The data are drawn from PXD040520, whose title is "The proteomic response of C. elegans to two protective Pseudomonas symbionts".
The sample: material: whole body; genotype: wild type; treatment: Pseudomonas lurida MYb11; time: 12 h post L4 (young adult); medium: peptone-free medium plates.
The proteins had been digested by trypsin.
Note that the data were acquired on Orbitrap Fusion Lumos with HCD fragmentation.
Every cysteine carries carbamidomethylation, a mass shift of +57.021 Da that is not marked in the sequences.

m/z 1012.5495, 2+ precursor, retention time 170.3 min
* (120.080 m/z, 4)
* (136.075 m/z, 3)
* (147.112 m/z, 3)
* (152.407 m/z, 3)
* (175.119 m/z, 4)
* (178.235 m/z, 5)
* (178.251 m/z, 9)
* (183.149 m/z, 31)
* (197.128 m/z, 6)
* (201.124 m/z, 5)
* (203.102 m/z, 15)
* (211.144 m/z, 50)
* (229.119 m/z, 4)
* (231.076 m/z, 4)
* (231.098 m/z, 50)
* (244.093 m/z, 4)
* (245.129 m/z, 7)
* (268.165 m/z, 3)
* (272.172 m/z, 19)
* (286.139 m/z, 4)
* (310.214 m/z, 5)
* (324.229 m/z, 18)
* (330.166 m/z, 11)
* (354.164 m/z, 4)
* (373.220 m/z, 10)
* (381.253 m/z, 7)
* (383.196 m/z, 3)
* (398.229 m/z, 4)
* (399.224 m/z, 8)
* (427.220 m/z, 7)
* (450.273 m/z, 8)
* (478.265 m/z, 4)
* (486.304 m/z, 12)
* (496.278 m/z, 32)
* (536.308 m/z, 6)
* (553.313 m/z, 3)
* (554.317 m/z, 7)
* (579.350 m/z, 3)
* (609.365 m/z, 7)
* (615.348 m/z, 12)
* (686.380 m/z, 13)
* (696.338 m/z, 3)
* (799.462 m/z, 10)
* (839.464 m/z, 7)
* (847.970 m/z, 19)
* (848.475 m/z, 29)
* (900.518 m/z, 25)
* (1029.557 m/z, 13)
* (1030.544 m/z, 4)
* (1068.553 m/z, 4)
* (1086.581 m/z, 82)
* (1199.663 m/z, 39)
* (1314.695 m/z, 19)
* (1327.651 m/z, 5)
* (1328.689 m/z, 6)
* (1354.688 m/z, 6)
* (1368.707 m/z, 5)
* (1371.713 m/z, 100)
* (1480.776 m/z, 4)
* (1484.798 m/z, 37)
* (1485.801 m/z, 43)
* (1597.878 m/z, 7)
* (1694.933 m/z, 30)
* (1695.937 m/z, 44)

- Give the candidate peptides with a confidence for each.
  TEVPLLGDIGETLAELTPR
Probability: 0.99

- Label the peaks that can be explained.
  175.119	y1
183.149	int(PL-CO)
197.128	int(VP)
201.124	int(EV-CO)
203.102	a2
211.144	int(PL)
229.119	int(EV)
231.098	b2
272.172	y2
286.139	int(LGD)
310.214	int(VPL)
324.229	int(PLL)
330.166	b3
373.220	y3
381.253	int(PLLG)
399.224	a4
427.220	b4
486.304	y4
496.278	int(PLLGD)
609.365	int(PLLGDI)
615.348	y5
686.380	y6
799.462	y7
839.464	y16-NH3^2+
847.970	y16^2+
848.475	y16^2+ isotope
900.518	y8
1029.557	y9
1086.581	y10
1199.663	y11
1314.695	y12
1354.688	y13-NH3
1371.713	y13
1484.798	y14
1485.801	y14 isotope
1597.878	y15
1694.933	y16
1695.937	y16 isotope

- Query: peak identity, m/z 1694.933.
  You are looking at y16 at m/z 1694.933, which corresponds to the last 16 residues (PLLGDIGETLAELTPR), charge 1+.

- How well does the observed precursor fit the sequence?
  Calc. m/z 1012.5491, error +0.4 ppm.